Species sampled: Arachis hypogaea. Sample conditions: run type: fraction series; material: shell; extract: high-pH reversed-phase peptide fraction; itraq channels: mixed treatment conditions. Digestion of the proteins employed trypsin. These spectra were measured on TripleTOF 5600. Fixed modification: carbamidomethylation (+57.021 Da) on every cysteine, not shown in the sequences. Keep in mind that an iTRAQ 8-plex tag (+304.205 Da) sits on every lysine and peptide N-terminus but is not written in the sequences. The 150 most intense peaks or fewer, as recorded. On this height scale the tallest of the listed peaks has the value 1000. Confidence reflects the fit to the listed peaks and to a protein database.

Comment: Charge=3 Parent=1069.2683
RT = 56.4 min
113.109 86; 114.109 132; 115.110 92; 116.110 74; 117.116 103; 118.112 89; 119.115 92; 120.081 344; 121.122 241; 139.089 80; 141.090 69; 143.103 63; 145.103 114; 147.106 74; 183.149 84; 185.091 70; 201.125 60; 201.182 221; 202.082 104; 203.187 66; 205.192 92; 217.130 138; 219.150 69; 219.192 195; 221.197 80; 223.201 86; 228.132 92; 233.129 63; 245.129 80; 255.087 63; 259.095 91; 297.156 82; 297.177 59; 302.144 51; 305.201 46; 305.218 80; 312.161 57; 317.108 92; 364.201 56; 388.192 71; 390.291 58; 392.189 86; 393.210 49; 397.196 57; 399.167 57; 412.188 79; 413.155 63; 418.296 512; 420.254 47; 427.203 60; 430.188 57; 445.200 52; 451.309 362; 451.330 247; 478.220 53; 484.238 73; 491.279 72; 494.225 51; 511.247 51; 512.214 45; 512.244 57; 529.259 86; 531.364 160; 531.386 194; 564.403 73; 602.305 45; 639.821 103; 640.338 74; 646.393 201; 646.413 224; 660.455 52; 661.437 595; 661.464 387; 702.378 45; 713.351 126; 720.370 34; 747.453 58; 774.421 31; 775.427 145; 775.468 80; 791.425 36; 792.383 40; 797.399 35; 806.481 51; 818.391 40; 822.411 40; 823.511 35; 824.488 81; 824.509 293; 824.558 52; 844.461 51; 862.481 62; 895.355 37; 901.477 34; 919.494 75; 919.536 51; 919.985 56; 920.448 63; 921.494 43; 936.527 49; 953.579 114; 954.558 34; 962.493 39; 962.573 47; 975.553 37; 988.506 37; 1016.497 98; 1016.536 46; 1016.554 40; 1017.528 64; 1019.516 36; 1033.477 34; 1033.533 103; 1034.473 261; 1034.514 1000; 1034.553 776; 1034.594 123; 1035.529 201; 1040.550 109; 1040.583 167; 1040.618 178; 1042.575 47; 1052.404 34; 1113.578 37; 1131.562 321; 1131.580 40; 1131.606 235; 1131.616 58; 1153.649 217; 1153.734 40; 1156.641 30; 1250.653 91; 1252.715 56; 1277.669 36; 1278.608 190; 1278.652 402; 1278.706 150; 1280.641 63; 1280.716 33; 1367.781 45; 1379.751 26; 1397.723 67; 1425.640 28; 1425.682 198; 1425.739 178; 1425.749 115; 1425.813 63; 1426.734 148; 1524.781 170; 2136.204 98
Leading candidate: LIDESGDPFFVLNSDVISEYPLK (prob. 99%)
Chemical formula: C134[13C]14H229N31[15N]2O45
Theoretical neutral mass: 3204.7056 Da
Precursor mass error: +24.2 ppm
Intensity explained: 37%
Bonds covered: 17 of 22
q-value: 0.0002
Observed mass: 3204.783 Da
Peak identities: 451.309: y1, 564.403: y2, 661.464: y3, 824.509: y4, 953.579: y5, 1040.583: y6, 1367.781: y9, 1280.641: y20 2+, 418.296: b1, 531.386: b2, 646.413: b3, 862.481: b5, 919.494: b6, 1034.514: b7, 1131.562: b8, 1278.652: b9, 1425.739: b10, 1524.781: b11, 936.527: y5-NH3, 844.461: b5-H2O, 901.477: b6-H2O, 1016.536: b7-H2O, 1113.578: b8-H2O, 1250.653: a9, 1397.723: a10, 317.108: int(NSD), 113.109: reporter ion, 114.109: reporter ion, 115.110: reporter ion, 116.110: reporter ion, 117.116: reporter ion, 118.112: reporter ion, 119.115: reporter ion, 121.122: reporter ion, 1426.734: b10 isotope